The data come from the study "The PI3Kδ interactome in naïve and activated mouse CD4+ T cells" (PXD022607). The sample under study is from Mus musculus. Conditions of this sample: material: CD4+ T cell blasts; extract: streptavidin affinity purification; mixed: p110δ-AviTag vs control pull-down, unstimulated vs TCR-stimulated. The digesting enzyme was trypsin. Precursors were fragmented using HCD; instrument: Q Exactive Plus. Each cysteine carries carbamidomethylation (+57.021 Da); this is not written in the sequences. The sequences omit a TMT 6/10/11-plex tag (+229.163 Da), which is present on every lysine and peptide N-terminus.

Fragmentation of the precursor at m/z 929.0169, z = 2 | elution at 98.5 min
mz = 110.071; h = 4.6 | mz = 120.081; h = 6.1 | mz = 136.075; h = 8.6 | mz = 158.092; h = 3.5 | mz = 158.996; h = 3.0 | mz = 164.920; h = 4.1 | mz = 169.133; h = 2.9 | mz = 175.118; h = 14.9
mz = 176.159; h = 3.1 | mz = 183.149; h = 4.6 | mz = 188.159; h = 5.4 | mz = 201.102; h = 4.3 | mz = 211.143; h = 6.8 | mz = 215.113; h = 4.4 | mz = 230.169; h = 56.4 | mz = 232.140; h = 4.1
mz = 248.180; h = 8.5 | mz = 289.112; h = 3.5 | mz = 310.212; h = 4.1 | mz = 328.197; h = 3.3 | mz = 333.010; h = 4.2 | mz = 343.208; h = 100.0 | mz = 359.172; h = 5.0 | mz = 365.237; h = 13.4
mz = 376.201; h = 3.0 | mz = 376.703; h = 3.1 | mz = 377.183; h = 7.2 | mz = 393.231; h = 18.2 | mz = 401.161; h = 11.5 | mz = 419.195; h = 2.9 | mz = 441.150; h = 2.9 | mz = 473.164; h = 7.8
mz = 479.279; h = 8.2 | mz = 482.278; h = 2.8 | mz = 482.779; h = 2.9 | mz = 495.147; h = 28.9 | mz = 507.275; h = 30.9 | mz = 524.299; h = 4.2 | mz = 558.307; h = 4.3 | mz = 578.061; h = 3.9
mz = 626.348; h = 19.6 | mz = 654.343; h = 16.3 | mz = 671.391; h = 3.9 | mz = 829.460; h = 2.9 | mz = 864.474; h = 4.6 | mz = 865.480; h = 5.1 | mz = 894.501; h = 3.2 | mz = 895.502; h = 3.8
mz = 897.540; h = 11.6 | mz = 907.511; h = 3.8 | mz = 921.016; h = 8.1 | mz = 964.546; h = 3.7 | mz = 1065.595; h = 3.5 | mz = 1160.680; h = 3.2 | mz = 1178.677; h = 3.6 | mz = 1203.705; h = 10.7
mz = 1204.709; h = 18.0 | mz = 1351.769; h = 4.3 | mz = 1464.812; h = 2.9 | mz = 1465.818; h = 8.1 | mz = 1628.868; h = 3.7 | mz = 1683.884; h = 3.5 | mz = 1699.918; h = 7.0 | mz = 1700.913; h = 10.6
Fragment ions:
y1 +R: 175.118
y2 +G: 232.140
y8: 894.501
y11 +PLV: 1203.705
y13 +NF: 1464.812
b1 +Y: 393.231
b2 +N: 507.275
b3 +F: 654.343
b5 +PL: 864.474
y1-NH3: 158.092
y2-NH3: 215.113
y3-NH3: 328.197
a1: 365.237
a2: 479.279
a3: 626.348
internal-PLV: 310.212
internal-NFP: 359.172
Imm-F: 120.081
Imm-Y: 136.075
tag ion: 230.169
b5 iso1: 865.480
Proposed sequence: YNFPLVTLYATLGR (confidence 0.90)
Elemental formula: C86[13C]4H138N19[15N]O22 | Error: -11.1 ppm | Explained intensity: 41% | Bonds covered: 7 of 13 | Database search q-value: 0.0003 | Source protein: Long-chain-fatty-acid--CoA ligase 4 (Acsl4, Q9QUJ7) | Residues: 173-186 | Taxon: Mus musculus | Neutral mass: 1856.019 Da